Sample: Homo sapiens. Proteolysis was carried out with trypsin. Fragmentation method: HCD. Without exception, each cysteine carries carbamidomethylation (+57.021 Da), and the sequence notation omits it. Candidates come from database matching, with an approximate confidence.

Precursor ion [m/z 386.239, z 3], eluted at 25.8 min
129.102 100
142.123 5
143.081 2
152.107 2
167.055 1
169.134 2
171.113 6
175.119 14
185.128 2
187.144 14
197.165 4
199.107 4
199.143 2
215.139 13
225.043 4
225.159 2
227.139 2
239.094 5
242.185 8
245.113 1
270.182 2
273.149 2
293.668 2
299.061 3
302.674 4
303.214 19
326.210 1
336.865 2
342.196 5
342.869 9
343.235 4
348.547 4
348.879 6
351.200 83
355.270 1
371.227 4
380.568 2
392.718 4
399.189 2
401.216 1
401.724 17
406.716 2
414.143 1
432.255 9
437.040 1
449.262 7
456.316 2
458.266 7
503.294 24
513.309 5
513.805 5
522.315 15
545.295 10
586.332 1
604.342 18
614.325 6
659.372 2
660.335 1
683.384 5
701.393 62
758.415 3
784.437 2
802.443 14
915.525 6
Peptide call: IKLTPTAEKR, probability 0.99
Modified residues: none
Formula: C51H93N15O15
Theoretical neutral mass: 1155.6976 Da
Protein match: Histidine ammonia-lyase (HAL, P42357)
Protein positions: 136-145
Precursor neutral mass: 1155.695 Da
Residues the ladder does not order: none
Peak assignments:
169.13 → b3-H2O^2
171.11 → int(TP-CO)
175.12 → y1
187.14 → int(LT-CO)
199.11 → int(TP)
215.14 → int(LT)
225.16 → b2-NH3
242.19 → b2
293.67 → y5-H2O^2
302.67 → y5^2
303.21 → y2
342.20 → y6-H2O^2
343.24 → int(KLT)
348.55 → y9^3
351.20 → y6^2
355.27 → b3
380.57 → parent-NH3^3
392.72 → y7-H2O^2
399.19 → int(PTAE)
401.72 → y7^2
432.26 → y3
449.26 → y8-H2O^2
456.32 → b4
458.27 → y8^2
503.29 → y4
513.31 → y9-H2O^2
513.81 → y9-NH3^2
522.32 → y9^2
586.33 → y5-H2O
604.34 → y5
683.38 → y6-H2O
701.39 → y6
784.44 → y7-H2O
802.44 → y7
915.53 → y8